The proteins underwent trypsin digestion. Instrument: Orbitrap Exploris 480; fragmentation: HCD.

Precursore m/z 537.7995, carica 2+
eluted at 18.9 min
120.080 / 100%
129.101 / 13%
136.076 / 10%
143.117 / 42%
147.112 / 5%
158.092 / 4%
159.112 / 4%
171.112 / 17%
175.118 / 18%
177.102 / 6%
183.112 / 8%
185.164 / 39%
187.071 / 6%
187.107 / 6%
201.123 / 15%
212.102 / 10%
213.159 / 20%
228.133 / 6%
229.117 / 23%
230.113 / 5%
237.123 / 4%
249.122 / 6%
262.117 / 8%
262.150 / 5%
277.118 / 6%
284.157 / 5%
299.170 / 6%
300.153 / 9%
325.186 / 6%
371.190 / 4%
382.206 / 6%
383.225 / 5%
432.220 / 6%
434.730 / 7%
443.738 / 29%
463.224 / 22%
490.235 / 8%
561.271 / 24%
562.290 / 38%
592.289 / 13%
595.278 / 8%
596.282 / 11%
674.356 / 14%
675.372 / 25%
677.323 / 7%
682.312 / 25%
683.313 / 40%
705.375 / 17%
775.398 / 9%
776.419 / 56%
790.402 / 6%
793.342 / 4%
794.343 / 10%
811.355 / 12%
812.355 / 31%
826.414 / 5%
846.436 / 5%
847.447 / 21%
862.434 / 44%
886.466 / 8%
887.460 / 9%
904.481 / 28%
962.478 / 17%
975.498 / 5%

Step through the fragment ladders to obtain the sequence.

Charge 2+ and m/z 537.7995 put the neutral mass of the precursor at 1073.584 Da.

y ions read from the C-terminal end; the starting point is water plus a proton (19.018):
y1 175.118: +156.100 = R
y2 262.150: +87.032 = S
y4 463.224: +201.074 = a gap that may be N + S (this step gives no order)
y5 562.290: +99.066 = V
y6 675.372: +113.082 = L/I
y7 776.419: +101.047 = T
y8 904.481: +128.062 = Q
Difference between MH+ and the last y ion: 170.11 = a gap that may be A + V, or G + L/I (this step gives no order)

b series read N-terminus first; origin at a proton (1.007):
b2 171.112: +170.105 = a gap that may be A + V, or G + L/I (this step gives no order)
b3 299.170: +128.058 = Q

Reading, N- to C-terminus: <170.105>QTLV<201.074>SR (unresolved stretches are given as masses). I and L are not distinguished.

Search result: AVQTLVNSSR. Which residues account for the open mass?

- AV: calculated 170.106, observed 170.105
- NS: calculated 201.075, observed 201.074
The whole peptide comes to 1073.583 Da, against 1073.584 measured.

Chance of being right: 99%
Annotated peaks:
  175.118 y1
  262.150 y2
  463.224 y4
  562.290 y5
  675.372 y6
  776.419 y7
  904.481 y8
  171.112 b2
  299.170 b3
  158.092 y1-NH3
  886.466 y8-H2O
  887.460 y8-NH3
  443.738 y8-H2O++
  382.206 b4-H2O
  143.117 a2